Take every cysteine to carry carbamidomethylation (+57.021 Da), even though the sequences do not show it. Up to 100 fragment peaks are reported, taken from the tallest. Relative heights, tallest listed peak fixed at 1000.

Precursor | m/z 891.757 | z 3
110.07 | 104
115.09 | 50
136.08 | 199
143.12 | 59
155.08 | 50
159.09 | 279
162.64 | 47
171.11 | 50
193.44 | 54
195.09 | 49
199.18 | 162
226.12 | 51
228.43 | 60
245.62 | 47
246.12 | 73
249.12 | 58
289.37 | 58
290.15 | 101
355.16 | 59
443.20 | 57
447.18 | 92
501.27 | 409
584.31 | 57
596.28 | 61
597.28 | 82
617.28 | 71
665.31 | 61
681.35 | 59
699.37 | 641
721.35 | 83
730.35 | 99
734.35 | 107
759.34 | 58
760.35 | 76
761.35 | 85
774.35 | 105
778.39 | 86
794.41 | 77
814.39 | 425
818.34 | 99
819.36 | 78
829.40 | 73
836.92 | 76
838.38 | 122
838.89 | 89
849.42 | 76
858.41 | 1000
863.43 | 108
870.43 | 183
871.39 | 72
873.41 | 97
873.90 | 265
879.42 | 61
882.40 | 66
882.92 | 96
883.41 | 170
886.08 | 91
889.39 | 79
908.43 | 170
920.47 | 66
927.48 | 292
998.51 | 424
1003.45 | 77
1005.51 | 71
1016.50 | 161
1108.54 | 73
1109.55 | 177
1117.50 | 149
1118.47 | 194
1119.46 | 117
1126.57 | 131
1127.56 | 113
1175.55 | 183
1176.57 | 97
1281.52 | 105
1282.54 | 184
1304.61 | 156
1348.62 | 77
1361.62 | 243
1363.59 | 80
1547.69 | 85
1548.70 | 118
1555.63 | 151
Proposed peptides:
- MTRP[+15.9949]DLQPGYEGWQAIDPTPQEK: 0.50
- M[+15.9949]TRPDLQPGYEGWQAIDPTPQEK: 0.45
Protein match: Protein-glutamine gamma-glutamyltransferase 2 (Tgm2, Q9WVJ6)
Residues: 342-364
Protein's organism: Rattus norvegicus
Neutral mass: 2672.249 Da
Annotation (best match): 501.27 (y4); 699.37 (y6); 814.39 (y7); 927.48 (y8); 998.51 (y9); 1126.57 (y10); 908.43 (y16²⁺); 617.28 (b5); 730.35 (b6); 858.41 (b7); 1175.55 (b10); 1361.62 (b12); 1547.69 (b13); 774.35 (b13²⁺); 838.38 (b14²⁺); 873.90 (b15²⁺); 681.35 (y6-H2O); 1109.55 (y10-NH3); 886.08 (prec-NH3³⁺); 155.08 (int. PG); 226.12 (int. QP); 355.16 (int. PQE); 443.20 (int. GWQA); 447.18 (int. PGYE); 136.08 (imm Y); 159.09 (imm W); 1548.70 (b13 M+1)

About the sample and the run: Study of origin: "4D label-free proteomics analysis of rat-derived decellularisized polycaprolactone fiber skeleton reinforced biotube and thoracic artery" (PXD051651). Taxon: Rattus norvegicus. Decellularized scaffolds trypsin-digested; peptides separated on EASY-nLC 1000 nano-UHPLC, NSI ionization, analysed label-free (4D) on Orbitrap Exploris 480. Sample conditions: material: decellularized polycaprolactone fiber reinforced biotube. The proteins had been digested by trypsin. Fragmentation technique: HCD.